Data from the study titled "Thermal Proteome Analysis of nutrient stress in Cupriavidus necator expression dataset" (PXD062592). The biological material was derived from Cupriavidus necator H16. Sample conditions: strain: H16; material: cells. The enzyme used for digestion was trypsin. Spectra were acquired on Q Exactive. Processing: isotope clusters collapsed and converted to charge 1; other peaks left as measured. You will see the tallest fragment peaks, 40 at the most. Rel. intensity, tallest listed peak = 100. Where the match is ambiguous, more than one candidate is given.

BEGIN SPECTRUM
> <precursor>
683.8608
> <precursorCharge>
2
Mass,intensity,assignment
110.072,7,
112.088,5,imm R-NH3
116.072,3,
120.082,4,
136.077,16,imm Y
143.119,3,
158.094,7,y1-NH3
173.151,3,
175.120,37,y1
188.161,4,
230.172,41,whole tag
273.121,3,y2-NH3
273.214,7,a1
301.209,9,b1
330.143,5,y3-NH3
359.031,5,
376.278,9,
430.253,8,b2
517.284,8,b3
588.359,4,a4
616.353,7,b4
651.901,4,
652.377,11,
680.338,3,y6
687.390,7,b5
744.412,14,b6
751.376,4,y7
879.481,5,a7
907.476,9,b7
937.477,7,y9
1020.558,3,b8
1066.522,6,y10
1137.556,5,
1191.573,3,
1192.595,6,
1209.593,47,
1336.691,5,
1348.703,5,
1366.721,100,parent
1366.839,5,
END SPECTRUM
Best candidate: (+229.16)-AQ(+0.98)SVAGYLGDR
Reliability: very high, 99%
Elemental formula: C56[13C]4H96N15[15N]O20
Calculated monoisotopic mass: 1365.7091 Da
Explained intensity: 71%
Cleavages seen: 9 of 10
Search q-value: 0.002
Taxon: Cupriavidus necator
Precursor neutral mass: 1365.707 Da